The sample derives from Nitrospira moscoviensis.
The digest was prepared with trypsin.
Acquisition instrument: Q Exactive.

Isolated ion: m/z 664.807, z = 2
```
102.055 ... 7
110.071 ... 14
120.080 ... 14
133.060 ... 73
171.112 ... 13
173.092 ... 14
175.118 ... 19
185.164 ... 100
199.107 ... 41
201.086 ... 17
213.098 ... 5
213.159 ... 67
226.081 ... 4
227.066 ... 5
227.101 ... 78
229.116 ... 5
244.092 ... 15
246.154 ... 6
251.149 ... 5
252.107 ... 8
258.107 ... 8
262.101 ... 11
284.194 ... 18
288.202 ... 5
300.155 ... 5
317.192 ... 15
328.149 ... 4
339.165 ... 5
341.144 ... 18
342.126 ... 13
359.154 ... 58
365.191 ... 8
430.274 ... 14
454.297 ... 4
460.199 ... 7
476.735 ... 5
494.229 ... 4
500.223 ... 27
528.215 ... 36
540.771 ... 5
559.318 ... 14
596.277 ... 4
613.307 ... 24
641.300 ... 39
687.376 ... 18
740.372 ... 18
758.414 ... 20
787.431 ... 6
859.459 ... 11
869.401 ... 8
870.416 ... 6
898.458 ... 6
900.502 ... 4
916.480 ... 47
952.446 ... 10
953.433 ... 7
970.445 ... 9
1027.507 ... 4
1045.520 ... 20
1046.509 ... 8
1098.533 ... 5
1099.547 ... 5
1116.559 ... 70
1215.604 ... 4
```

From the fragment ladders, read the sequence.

The neutral mass of the precursor (m/z 664.807, 2+) is 1327.599 Da.

Starting from water plus a proton (19.018), the y series reads from the C-terminus:
y1 133.060: +114.042 = N
y2 262.101: +129.041 = E
y3 359.154: +97.053 = P
y4 460.199: +101.045 = T
Delta mass, final y ion to intact peptide (MH+): 868.41 = an open gap

Reading the b ions from the N-terminus, with a proton (1.007) as the start:
b(n) 528.215: +527.208 = an open gap
b(n) 641.300: +113.085 = L/I
b(n) 740.372: +99.072 = V
b(n) 869.401: +129.029 = E
b(n) 970.445: +101.044 = T
How far from the last b ion to MH+ minus water? 340.15 = an open gap

Together the steps give [gap 527.208]LVETPEN, with each open stretch written as its mass. Read L as L or I.

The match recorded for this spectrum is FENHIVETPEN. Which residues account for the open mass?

527.208 = FENH (calculated 527.213)
The peptide's calculated mass is 1327.604 Da.

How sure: very high, 99%
What each peak is:
133.060: y1
359.154: y3
641.300: b5
528.215: b4
500.223: a4
613.307: a5
341.144: y3-H2O
740.372: b6
244.092: y2-H2O
110.071: imm(H)
120.080: imm(F)
342.126: y3-NH3
262.101: y2
952.446: b8-H2O
970.445: b8
869.401: b7
365.191: NHI internal
102.055: imm(E)
953.433: b8-NH3
460.199: y4
494.229: ENHI internal
328.149: ETP internal
Likely co-fragmented peptide: IVAEGTAQEIAAR (2+, m/z 664.86): y1 175.118, b2 213.159, y2 246.154, b3 284.194, y3 317.192, y4 430.274, y5 559.318, y6 687.376, y7 758.414, y8 859.459, y9 916.480, y10 1045.520, y11 1116.559